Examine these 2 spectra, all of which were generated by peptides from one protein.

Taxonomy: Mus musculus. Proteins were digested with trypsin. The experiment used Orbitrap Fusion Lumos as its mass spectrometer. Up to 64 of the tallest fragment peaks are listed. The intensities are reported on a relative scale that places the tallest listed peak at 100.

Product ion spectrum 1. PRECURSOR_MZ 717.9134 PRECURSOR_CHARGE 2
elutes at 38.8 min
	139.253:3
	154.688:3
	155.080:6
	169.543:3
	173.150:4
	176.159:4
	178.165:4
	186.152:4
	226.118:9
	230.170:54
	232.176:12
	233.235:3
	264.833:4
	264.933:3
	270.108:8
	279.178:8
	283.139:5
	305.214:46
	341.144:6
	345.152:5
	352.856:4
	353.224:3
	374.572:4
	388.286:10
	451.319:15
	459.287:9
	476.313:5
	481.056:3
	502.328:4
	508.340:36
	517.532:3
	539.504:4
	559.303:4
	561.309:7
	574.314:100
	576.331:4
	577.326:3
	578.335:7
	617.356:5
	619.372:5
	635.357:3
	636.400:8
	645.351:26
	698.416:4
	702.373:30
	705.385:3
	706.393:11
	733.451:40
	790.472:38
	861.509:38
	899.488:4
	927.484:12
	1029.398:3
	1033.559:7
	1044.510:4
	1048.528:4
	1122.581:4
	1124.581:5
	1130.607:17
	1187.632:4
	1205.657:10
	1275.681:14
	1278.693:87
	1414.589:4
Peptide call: [+304.2071]-PGDAGPQGK[+304.2071]
Chance of being right: 0.99
Assigned peaks: 574.31 is b3; 305.21 is cleaved tag; 733.45 is y4; 861.51 is y6; 790.47 is y5; 508.34 is y2; 702.37 is b5; 645.35 is b4; 451.32 is y1; 927.48 is b7; 459.29 is b2; 226.12 is int PQ; 636.40 is y3; 1033.56 is y8; 155.08 is int GP; 341.14 is int DAGP; 283.14 is int GPQ; 619.37 is y3-NH3; 617.36 is a4; 899.49 is a7

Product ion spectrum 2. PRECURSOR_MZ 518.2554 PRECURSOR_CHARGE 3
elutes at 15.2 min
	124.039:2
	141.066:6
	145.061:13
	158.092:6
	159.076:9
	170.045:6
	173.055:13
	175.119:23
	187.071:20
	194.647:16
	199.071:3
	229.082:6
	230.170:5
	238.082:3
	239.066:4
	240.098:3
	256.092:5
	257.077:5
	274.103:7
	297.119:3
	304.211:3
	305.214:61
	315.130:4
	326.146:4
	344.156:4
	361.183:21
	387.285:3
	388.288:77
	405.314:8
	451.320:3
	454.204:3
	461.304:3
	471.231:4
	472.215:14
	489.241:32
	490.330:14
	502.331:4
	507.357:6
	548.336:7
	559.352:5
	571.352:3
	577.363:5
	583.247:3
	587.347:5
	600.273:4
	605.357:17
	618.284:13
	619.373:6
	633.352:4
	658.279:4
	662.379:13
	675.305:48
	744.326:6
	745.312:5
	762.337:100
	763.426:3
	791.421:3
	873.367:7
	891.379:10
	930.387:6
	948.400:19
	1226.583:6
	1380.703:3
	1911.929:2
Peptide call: GDK[+304.2071]GESGEQGER
Chance of being right: 0.99
Assigned peaks: 762.34 is y7; 305.21 is cleaved tag; 675.31 is y6; 489.24 is y4; 175.12 is y1; 361.18 is y3; 187.07 is int GE; 948.40 is y9; 605.36 is b3; 490.33 is int K[+304.2071]G; 472.22 is y4-NH3; 145.06 is a2; 618.28 is y5; 173.06 is b2; 662.38 is b4; 891.38 is y8; 159.08 is int GE-CO; 274.10 is int GES; 873.37 is y8-H2O; 548.34 is int DK[+304.2071]; 158.09 is y1-NH3; 619.37 is int K[+304.2071]GE; 744.33 is y7-H2O; 930.39 is y9-H2O; 256.09 is int GES-H2O; 587.35 is b3-H2O; 745.31 is y7-NH3; 577.36 is a3; 471.23 is y4-H2O; 600.27 is y5-H2O; 344.16 is y3-NH3; 658.28 is y6-NH3; 315.13 is int GEQ; 763.43 is a5; 297.12 is int GEQ-H2O; 791.42 is b5; 1380.70 is y10

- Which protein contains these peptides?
  Collagen alpha-1(II) chain (Col2a1, P28481).

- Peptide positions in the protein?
  PGDAGPQGK (566-574), GDKGESGEQGER (1116-1127).

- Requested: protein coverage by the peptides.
  21 of 1487 amino acid residues (1%).